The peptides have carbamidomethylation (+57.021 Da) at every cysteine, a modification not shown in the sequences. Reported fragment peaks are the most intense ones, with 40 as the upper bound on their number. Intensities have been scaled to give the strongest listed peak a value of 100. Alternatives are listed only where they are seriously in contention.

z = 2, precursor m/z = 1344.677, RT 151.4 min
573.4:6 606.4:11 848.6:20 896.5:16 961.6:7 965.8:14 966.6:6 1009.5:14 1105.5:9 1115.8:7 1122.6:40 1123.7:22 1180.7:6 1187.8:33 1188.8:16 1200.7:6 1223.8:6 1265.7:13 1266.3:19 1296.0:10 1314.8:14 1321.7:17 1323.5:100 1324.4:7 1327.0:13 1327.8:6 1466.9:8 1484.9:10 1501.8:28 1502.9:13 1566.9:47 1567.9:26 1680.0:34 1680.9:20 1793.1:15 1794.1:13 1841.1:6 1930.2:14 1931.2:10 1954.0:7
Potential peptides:
  [+43.0058]-DMAVLADHLITDYPEILETSSIAK	fairly confident, 85%
Elemental formula: C118H190N28O41S
Share of listed intensity explained: 68%
Bonds covered: 12 of 23
Protein: D-alanyl-D-alanine carboxypeptidase DacA (dacA, P08750)
Protein positions: 199-222
Protein's organism: Bacillus subtilis
Ions assigned: 573.4: b5+; 606.4: y6+; 848.6: y8+; 896.5: b8+; 961.6: y9+; 965.8: y17++; 1009.5: b9+; 1122.6: b10+; 1123.7: b10+ 13C; 1187.8: y11+; 1188.8: y11+ 13C; 1223.8: b11+; 1265.7: y23++; 1321.7: b12-NH3+; 1501.8: b13+; 1502.9: b13+ 13C; 1566.9: y14+; 1567.9: y14+ 13C; 1680.0: y15+; 1680.9: y15+ 13C; 1793.1: y16+; 1794.1: y16+ 13C; 1841.1: b16+; 1930.2: y17+; 1931.2: y17+ 13C; 1954.0: b17+

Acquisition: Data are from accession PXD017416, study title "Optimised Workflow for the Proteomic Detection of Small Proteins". Sample organism: Bacillus subtilis subsp. subtilis str. 168. Experimental condition: strain: 168 trp+; material: cells; extract: Lys-C digest; method: LTQ Orbitrap Elite, CID. The peptide ions were fragmented by CID. Fragments were measured at unit resolution, so match them within 0.5 m/z.